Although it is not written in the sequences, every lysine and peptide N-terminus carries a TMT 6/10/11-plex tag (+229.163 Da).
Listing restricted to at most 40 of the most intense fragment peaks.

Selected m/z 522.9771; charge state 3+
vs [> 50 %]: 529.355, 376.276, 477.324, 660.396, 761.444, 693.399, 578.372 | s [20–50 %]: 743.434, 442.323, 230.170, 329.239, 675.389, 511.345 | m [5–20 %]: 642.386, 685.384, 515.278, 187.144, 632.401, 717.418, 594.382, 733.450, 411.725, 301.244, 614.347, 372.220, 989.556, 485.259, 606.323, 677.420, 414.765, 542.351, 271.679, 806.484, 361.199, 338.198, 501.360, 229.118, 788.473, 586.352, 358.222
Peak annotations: 229.118 is int LD; 230.170 is intact tag; 301.244 is a1; 329.239 is b1; 338.198 is y4-H2O^2+; 376.276 is y1; 442.323 is b2; 477.324 is y2; 501.360 is a3; 511.345 is b3-H2O; 529.355 is b3; 578.372 is y3; 632.401 is a4; 642.386 is b4-H2O; 660.396 is b4; 675.389 is y4-H2O; 693.399 is y4; 733.450 is a5; 743.434 is b5-H2O; 761.444 is b5; 788.473 is y5-H2O; 806.484 is y5; 989.556 is b7
Interpretation: VLSMTLDTTK (99%)
Backbone bonds with an ion: 9 of 9 | From protein: Proteasome subunit alpha type-4 (Prosalpha3, P18053) | Taxon: Drosophila melanogaster | Observed mass: 1565.909 Da

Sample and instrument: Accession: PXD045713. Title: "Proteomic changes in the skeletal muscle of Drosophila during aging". The biological material was derived from Drosophila melanogaster. Conditions of this sample: run type: fraction series; strain: w1118; material: thorax (skeletal muscle), male; mixed conditions: age 1 week and 8 weeks; fraction: 8. Digestion of the proteins employed trypsin. Fragmentation by HCD; spectra measured on Orbitrap Fusion.